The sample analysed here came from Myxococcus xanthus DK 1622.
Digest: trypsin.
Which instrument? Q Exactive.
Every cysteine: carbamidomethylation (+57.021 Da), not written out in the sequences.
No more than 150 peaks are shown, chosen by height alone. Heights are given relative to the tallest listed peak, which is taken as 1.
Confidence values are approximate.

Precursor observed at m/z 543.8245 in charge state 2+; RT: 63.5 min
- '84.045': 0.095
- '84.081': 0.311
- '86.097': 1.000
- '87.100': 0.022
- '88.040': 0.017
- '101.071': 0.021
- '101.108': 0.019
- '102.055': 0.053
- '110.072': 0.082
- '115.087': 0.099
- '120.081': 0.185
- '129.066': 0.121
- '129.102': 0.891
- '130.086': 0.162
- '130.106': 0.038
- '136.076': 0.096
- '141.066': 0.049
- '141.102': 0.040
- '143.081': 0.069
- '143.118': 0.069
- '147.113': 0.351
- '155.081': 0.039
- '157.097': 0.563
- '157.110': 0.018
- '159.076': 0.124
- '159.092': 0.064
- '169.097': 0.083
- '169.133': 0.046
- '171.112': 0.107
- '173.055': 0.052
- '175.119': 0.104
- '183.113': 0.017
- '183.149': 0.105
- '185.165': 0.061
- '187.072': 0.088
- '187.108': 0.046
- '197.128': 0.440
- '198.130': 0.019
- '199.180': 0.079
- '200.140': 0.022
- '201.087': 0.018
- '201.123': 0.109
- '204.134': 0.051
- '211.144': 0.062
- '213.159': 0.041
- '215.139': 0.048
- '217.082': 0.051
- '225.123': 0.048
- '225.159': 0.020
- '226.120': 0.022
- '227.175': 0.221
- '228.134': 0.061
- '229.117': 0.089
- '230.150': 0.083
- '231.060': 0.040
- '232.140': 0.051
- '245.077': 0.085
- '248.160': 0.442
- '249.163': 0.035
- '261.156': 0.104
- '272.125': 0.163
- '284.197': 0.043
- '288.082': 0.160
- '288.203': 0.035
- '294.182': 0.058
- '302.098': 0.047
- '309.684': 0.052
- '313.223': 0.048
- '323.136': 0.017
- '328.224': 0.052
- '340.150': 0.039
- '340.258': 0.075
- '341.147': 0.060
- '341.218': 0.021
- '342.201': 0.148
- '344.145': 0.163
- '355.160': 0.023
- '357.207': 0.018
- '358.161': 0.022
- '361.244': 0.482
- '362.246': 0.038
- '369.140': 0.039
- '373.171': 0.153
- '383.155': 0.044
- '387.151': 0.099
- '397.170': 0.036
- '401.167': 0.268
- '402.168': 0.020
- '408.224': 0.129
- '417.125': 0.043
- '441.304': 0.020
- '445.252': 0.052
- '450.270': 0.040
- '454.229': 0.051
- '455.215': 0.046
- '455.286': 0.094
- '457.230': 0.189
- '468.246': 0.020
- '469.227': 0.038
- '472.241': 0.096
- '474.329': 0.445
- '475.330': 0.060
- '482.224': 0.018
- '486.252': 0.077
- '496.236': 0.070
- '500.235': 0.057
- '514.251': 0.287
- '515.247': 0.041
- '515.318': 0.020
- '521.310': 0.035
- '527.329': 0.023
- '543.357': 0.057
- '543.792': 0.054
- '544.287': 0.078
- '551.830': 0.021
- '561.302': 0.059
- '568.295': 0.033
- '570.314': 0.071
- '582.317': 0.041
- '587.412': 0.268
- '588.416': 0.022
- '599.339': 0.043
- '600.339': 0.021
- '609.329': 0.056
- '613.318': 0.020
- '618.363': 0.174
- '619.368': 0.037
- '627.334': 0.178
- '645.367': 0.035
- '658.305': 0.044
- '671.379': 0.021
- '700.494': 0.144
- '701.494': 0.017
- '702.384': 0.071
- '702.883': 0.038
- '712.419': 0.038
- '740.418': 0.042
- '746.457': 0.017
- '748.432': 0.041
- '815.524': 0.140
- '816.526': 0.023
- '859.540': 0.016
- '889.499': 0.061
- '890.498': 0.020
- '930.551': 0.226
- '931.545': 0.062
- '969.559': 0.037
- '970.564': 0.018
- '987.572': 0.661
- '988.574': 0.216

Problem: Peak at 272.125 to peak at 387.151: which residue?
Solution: Gap 115.026: aspartate (D), residue mass 115.027.

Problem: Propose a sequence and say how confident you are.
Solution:
1. VGDDLIILTK (99%)

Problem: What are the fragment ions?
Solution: 147.113 y1 | 248.160 y2 | 361.244 y3 | 474.329 y4 | 587.412 y5 | 700.494 y6 | 815.524 y7 | 930.551 y8 | 987.572 y9 | 157.097 b2 | 272.125 b3 | 387.151 b4 | 500.235 b5 | 613.318 b6 | 130.086 y1-NH3 | 230.150 y2-H2O | 969.559 y9-H2O | 369.140 b4-H2O | 482.224 b5-H2O | 129.102 a2 | 472.241 a5 | 173.055 internal GD | 197.128 internal LT-H2O | 199.180 internal LI-CO | 201.123 internal DL-CO | 215.139 internal LT | 227.175 internal LI | 229.117 internal DL | 231.060 internal DD | 288.082 internal GDD | 328.224 internal ILT | 340.258 internal LII | 342.201 internal DLI | 344.145 internal DDL | 401.167 internal GDDL | 441.304 internal IILT | 455.286 internal DLII | 457.230 internal DDLI | 84.081 Imm-K-NH3 | 86.097 Imm-L/I | 88.040 Imm-D | 101.108 Imm-K | 87.100 Imm-L/I+i | 130.106 a2+i | 198.130 internal LT-H2O+i | 249.163 y2+i | 362.246 y3+i | 402.168 internal GDDL+i | 475.330 y4+i | 588.416 y5+i | 701.494 y6+i | 816.526 y7+i | 970.564 y9-H2O+i | 988.574 y9+i

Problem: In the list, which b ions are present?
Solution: b2, b3, b4, b5 and b6.

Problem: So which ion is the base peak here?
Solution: The peak at m/z 86.097 is Imm-L/I: the immonium ion of leucine or isoleucine.